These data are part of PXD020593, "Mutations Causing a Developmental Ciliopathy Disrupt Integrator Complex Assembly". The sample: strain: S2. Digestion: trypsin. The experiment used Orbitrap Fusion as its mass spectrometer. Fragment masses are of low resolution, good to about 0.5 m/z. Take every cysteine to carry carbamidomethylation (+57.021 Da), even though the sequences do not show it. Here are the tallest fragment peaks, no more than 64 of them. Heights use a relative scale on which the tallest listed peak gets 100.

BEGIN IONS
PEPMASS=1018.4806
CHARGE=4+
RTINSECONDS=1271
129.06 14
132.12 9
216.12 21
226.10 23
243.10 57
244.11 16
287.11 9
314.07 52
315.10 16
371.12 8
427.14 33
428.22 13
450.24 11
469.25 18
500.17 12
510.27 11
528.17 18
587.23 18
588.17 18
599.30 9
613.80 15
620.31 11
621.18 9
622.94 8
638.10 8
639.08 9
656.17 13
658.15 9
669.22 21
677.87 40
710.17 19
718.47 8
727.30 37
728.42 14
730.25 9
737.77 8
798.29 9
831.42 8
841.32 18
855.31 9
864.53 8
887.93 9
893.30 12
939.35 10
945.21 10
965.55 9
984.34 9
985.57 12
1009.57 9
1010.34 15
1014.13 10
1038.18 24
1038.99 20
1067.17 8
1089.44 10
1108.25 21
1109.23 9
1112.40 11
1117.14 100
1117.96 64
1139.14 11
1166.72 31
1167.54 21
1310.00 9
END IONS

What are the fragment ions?
244.11: y(2) +PK; 469.25: y(4) +PK; 841.32: y(8); 831.42: y(14)^2; 887.93: y(15)^2 +I; 1009.57: y(17)^2 +QD; 1038.18: y(18)^2 +G; 1117.14: y(20)^2 +GT; 1166.72: y(21)^2 +V; 1310.00: y(24)^2 +ASQ; 243.10: b(2) +NQ; 314.07: b(3) +A; 427.14: b(4) +L; 528.17: b(5) +T; 656.17: b(6) +Q; 855.31: b(8) +AQ; 984.34: b(9) +E; 1112.40: b(10) +Q; 677.87: b(12)^2 +NQ; 129.06: y(1)-H2O; 510.27: b(5)-H2O; 500.17: a(5); 226.10: y(2)-H2O or b(2)-NH3; 727.30: y(6) or b(7); 939.35: y(9)-NH3 or b(18)-H2O^2; 1014.13: precursor-H2O^4; 428.22: b(4) 13C

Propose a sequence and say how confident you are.
NQALTQAQEQNQVASQVGTGQDIYEFHEDGGEEPKPK - 0.99

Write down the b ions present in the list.
b2, b3, b4, b5, b6, b8, b9, b10 and b12.

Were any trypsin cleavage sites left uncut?
None were missed.

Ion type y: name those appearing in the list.
y2, y4, y8, y14, y15, y17, y18, y20, y21 and y24.

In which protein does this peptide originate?
Protein split ends (spen, Q8SX83, Drosophila melanogaster), residues 4402 to 4438.